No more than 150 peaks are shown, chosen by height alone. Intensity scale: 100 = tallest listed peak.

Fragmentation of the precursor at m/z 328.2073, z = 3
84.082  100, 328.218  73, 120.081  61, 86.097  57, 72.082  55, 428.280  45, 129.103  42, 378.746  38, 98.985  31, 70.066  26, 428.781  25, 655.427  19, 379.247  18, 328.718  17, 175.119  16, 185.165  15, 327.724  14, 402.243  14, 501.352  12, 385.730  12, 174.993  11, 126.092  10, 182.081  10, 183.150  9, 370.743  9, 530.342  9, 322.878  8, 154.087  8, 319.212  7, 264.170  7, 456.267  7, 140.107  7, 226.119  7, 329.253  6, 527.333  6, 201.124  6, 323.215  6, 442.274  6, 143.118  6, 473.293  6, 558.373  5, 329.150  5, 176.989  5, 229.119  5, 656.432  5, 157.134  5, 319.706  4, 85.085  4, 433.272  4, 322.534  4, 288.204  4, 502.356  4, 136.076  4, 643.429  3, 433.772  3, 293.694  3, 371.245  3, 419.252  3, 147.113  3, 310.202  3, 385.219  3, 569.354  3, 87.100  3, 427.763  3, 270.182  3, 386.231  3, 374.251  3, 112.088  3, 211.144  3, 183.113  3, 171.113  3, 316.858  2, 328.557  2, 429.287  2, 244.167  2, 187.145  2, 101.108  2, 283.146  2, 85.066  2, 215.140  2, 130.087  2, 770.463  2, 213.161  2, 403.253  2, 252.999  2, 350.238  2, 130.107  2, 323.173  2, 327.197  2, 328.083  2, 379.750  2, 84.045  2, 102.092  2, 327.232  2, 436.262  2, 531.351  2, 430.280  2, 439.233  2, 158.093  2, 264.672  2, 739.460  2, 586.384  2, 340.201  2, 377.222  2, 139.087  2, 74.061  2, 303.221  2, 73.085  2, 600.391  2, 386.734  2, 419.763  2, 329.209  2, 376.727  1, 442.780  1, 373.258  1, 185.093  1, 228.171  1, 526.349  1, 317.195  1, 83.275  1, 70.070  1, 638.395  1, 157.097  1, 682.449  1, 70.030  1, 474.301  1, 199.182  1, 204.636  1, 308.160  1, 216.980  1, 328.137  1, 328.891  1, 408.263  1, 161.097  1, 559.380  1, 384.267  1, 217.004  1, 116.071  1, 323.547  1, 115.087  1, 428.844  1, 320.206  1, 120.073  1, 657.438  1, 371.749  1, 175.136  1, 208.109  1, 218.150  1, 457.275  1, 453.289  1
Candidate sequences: {"KNPLKNLR": 0.80, "other": 0.20}
Precursor neutral mass: 981.600 Da
Peak labels: imm(P) (70.07) | imm(K-NH3) (84.08) | imm(K-NH3) 13C (85.09) | imm(L/I) (86.10) | imm(L/I) 13C (87.10) | a1 (101.11) | imm(R-NH3) (112.09) | y1-NH3 (158.09) | y1 (175.12) | b2-NH3 (226.12) | y2 (288.20) | prec-NH3 3+ (322.53) | b3-NH3 (323.17) | b3 (340.20) | y6 2+ (370.74) | y6 2+ 13C (371.25) | y6 2+ 13C2 (371.75) | y3-NH3 (385.22) | y3 (402.24) | y7-NH3 2+ (419.25) | y7 2+ (427.76) | b4-NH3 (436.26) | b4 (453.29) | y4 (530.34) | y5 (643.43)

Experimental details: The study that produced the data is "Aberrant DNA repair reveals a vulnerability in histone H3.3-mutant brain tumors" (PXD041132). This sample is of Homo sapiens origin. Proteins were subjected to digestion with trypsin. Mass spectrometer: Q Exactive HF. Fragmentation method: HCD.